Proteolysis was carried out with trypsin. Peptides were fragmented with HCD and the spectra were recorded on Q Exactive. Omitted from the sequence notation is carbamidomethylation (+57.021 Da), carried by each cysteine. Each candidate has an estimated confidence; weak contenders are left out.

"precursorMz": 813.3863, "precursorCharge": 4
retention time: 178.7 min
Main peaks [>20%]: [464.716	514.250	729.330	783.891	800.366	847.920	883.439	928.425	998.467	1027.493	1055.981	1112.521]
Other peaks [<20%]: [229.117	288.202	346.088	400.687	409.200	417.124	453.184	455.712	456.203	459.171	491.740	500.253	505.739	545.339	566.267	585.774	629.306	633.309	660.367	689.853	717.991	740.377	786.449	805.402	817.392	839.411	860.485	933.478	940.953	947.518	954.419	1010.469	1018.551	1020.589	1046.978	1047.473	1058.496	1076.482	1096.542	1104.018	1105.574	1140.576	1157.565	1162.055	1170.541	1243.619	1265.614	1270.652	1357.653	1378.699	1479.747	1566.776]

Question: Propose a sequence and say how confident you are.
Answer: SNNHIYAQVIDDDAQSTLCSASTVDKELR, very high, 99%

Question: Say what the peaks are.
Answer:
229.117,ID internal
288.202,y2
346.088,DDD internal
400.687,b7²⁺
417.124,DDDA internal
453.184,b4
455.712,b8-H2O²⁺
456.203,b8-NH3²⁺
459.171,IDDD internal
464.716,b8²⁺
505.739,b9-NH3²⁺
514.250,b9²⁺
545.339,y4
566.267,b5
633.309,y11²⁺
660.367,y5
689.853,y12²⁺
729.330,b6
740.377,y13²⁺
783.891,y14²⁺
800.366,b7
839.411,y15-NH3²⁺
847.920,y15²⁺
860.485,y7
883.439,y16²⁺
928.425,b8
940.953,y17²⁺
947.518,y8
998.467,y18²⁺
1010.469,b9-NH3
1018.551,y9
1027.493,b9
1046.978,y19-H2O²⁺
1047.473,y19-NH3²⁺
1055.981,y19²⁺
1104.018,y20-NH3²⁺
1105.574,y10
1112.521,y20²⁺
1140.576,b10
1162.055,y21²⁺
1265.614,y11
1378.699,y12
1479.747,y13
1566.776,y14

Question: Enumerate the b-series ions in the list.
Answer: b4, b5, b6, b7, b8, b9 and b10.

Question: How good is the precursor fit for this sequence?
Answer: We calculate m/z 813.3875, so the error is -1.4 ppm.